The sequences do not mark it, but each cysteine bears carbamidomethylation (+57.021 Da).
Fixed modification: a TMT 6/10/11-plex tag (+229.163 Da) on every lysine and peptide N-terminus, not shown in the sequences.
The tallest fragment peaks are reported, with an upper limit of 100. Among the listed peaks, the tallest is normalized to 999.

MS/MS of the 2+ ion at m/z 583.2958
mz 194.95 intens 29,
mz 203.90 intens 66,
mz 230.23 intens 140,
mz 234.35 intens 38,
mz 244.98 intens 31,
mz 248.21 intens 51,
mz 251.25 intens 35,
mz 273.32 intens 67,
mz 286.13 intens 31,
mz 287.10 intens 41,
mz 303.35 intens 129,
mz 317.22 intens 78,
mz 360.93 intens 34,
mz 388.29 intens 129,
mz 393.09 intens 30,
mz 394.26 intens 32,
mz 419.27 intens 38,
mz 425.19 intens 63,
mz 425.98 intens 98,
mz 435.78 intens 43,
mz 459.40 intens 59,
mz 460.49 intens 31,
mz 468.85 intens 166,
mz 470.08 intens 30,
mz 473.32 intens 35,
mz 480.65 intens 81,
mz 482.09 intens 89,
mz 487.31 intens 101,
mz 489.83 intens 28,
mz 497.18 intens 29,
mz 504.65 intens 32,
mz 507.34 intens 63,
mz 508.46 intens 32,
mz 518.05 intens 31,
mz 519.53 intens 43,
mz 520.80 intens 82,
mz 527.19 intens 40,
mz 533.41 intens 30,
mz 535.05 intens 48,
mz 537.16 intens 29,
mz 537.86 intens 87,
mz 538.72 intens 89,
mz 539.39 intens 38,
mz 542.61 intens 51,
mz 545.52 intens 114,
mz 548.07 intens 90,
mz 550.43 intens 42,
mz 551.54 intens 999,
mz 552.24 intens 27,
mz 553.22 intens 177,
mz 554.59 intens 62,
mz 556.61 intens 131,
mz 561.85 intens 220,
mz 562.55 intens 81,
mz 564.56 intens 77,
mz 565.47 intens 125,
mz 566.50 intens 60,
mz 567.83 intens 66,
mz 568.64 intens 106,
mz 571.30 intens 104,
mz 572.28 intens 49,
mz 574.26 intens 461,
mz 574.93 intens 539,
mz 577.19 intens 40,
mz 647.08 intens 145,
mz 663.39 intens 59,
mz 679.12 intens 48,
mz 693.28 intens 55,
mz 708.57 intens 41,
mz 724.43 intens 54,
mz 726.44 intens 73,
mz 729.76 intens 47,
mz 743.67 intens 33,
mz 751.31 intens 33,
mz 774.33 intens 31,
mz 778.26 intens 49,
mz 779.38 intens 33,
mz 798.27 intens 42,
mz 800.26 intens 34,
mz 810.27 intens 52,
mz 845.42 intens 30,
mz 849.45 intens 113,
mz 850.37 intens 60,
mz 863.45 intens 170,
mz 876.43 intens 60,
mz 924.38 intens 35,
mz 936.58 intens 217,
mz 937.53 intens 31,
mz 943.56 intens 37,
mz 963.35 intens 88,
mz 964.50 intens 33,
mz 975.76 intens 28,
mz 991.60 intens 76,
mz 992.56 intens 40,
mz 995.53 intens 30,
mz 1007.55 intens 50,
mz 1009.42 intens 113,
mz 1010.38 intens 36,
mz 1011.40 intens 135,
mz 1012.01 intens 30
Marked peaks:
y3 +GAR 303.35
y8 849.45
b1 +S 317.22
b2 +A 388.29
b3 +V 487.31
b6 +CSE 863.45
b8 +GA 991.60
b6-H2O 845.42
a3 459.40
precursor-H2O²⁺ 574.26
y8+i 850.37
b8+i 992.56
Possible identities:
1. SAVCSEGAR, probable
PTMs: only the fixed ones | Precursor mass error: +0.9 ppm | Bond coverage: 5 of 8 | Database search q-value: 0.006 | Protein match: Transcription elongation factor SPT5 (PAPYR_9632, A0ABQ8U7U9) | Order not shown by the fragments: C4-E6, G7-A8

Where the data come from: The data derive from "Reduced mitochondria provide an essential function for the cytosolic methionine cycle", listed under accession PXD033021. The sample was taken from Paratrimastix pyriformis. The sample: material: cells; tmt channels: differential centrifugation subcellular fractions (LOPIT). The protease used was trypsin. The mass spectrometer used was Orbitrap Fusion, with CID as the fragmentation method. Fragment tolerance: 0.5 m/z.